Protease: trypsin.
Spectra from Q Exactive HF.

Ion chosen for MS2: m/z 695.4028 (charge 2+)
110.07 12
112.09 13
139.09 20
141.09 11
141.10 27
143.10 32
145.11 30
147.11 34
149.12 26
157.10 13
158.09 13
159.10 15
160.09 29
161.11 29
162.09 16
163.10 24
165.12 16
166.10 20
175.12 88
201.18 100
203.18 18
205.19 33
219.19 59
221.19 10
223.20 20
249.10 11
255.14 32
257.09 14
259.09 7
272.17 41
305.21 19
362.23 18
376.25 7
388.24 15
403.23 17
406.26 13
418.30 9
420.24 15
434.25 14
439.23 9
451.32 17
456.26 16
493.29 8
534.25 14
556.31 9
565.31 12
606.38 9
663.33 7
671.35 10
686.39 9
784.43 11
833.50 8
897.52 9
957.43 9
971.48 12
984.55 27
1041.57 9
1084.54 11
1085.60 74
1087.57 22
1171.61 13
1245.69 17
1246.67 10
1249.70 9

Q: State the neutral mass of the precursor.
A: 1388.791 Da, found by subtracting 1.00728 from the m/z and multiplying the difference by 2.

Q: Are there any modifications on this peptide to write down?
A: Yes, the peptide carries an iTRAQ 8-plex tag on the N-terminus.

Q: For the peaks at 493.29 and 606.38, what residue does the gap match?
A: The observed gap, 113.09, agrees with the residue mass of leucine or isoleucine (L/I), 113.08.

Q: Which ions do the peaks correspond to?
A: 175.12 is y1; 272.17 is y2; 456.26 is y4; 671.35 is y6; 784.43 is y7; 897.52 is y8; 984.55 is y9; 406.26 is b1; 493.29 is b2; 606.38 is b3; 833.50 is b5; 158.09 is y1-NH3; 255.14 is y2-NH3; 439.23 is y4-NH3; 686.39 is parent-H2O++; 112.09 is Imm-R-NH3

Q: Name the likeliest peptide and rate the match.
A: {"(+304.21)-TSLLNTPSPR": "99%"}

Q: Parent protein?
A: Cytoplasmic linker associated protein 1 (A0A3Q1GTI9), residues 1138 to 1147; the same sequence is also encoded elsewhere (other genes: 1).

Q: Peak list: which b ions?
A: b1, b2, b3 and b5.